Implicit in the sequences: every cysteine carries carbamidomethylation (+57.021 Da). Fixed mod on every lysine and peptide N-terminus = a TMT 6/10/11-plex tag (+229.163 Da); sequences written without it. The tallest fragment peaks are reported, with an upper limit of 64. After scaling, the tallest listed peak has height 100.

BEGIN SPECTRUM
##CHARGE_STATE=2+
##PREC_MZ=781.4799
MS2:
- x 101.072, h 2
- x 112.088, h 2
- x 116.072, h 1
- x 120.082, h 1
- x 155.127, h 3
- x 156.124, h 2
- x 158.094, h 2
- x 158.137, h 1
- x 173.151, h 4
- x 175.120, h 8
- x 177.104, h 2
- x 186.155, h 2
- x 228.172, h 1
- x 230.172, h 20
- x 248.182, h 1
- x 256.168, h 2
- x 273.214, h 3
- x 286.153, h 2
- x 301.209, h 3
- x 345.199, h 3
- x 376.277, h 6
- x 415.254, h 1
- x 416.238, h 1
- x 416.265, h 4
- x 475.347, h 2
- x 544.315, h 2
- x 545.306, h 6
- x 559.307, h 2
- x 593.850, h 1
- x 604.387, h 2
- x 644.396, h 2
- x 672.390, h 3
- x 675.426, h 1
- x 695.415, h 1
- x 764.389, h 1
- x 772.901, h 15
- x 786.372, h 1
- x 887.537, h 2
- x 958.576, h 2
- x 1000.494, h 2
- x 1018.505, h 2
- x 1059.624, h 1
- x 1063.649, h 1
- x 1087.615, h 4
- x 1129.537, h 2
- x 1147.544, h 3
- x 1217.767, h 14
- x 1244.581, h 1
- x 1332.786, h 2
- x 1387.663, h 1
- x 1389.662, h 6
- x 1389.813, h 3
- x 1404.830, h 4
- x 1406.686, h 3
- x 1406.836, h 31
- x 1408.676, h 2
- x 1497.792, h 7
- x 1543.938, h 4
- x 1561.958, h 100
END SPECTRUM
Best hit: DANKAEVK
How sure: good, 90%
Alternatives: none
PTMs: only the fixed ones | Calculated mass: 1560.9444 Da | Mass error: +0.5 ppm | Bonds covered: 6 of 7 | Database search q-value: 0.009 | Source protein: Large ribosomal subunit protein uL23 (rplW, Q0K621) | Position in protein: 41-48 | Taxon: Cupriavidus necator
Assignments: [(376.277, "y1"), (475.347, "y2"), (604.387, "y3"), (675.426, "y4"), (1217.767, "y7"), (345.199, "b1"), (416.238, "b2"), (887.537, "b4"), (958.576, "b5"), (1087.615, "b6"), (544.315, "b6^2"), (593.850, "b7^2"), (1059.624, "a6"), (1561.958, "precursor"), (230.172, "whole tag")]

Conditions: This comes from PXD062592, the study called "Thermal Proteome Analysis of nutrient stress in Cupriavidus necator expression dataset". The analysed material came from Cupriavidus necator H16. Recorded for this sample: strain: H16; material: cells. The protease here was trypsin. Instrument of acquisition: Q Exactive. Fragments with a clear isotope pattern were recalculated as singly charged ions.